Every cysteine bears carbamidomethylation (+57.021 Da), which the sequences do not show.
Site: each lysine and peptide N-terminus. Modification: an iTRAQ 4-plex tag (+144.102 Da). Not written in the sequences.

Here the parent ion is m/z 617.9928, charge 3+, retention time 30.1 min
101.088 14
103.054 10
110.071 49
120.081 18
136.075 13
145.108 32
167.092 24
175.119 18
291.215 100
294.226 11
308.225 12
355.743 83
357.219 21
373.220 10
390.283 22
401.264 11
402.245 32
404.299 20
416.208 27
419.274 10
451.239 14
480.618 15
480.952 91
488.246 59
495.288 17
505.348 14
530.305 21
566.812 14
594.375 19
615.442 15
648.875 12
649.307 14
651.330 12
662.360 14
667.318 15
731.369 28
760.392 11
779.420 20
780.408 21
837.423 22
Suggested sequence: YSNSALGHVNCTIK
Certainty: 99%
Modifications: only the fixed ones
Precursor error: +0.7 ppm
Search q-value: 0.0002
Protein match: Reticulon-4 (RTN4, Q9NQC3)
Location: 1091-1104
Measured neutral mass: 1850.957 Da
Annotated peaks: 291.22 y(1), 110.07 immonium H, 145.11 cleaved tag, 837.42 b(7), 780.41 b(6), 404.30 y(2), 779.42 y(5), 667.32 b(5), 505.35 y(3), 649.31 b(5)-H2O, 136.08 immonium Y

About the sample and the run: Sample from Homo sapiens. The study examines the proteomic basis of intracranial aneurysm formation, rupture and subsequent cerebral vasospasm. Pooled brain vessel tissue and serum from three patient subgroups with intracranial aneurysm and a control group without cerebrovascular disorder were compared by iTRAQ labelling, with each run holding all four groups. Recorded for this sample: material: brain vessel tissue; groups in itraq mix: control and three intracranial aneurysm subgroups (pooled). Cleavage enzyme: trypsin. Run on LTQ Orbitrap, fragmented with HCD.